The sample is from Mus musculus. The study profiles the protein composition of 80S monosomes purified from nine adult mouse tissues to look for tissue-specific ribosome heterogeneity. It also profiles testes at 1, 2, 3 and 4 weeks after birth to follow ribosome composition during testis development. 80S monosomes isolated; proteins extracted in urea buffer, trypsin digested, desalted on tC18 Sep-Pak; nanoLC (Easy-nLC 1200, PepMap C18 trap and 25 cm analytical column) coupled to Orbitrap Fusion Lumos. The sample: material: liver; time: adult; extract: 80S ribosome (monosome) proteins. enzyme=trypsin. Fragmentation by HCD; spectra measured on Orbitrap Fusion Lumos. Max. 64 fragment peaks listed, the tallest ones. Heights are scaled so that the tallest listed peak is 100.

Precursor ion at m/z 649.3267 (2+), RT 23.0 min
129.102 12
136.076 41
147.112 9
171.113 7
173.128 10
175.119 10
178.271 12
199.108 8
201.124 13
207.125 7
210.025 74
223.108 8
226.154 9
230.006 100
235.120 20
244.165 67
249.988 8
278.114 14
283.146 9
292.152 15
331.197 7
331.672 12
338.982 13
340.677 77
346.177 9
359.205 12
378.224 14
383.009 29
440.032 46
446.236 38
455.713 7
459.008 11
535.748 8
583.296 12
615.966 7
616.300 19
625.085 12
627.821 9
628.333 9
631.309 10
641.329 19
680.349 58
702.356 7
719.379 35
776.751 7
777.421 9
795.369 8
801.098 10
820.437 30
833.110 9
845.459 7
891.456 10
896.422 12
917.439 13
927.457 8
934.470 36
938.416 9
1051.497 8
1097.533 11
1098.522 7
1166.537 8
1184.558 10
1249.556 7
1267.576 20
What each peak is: Y immonium (136.076); a2 (173.128); y1 (175.119); b2 (201.124); b3-H2O (346.177); y6-NH3 (702.356); y6 (719.379); y8-NH3 (917.439); y8 (934.470); y9 (1097.533); y10 (1184.558)
ID: LSYNTASNK(carb)TR (fairly confident, 90%)
Modified residues: carbamylation on K9
Theoretical neutral mass: 1296.6422 Da
Precursor mass error: -2.6 ppm
Matched intensity: 17%
Bonds covered: 5 of 10
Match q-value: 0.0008
Protein: Large ribosomal subunit protein eL34 (Rpl34, Q9D1R9)
Organism: Mus musculus
Measured neutral mass: 1296.639 Da
Residues whose order the peaks leave open: N4-T5, A6-T10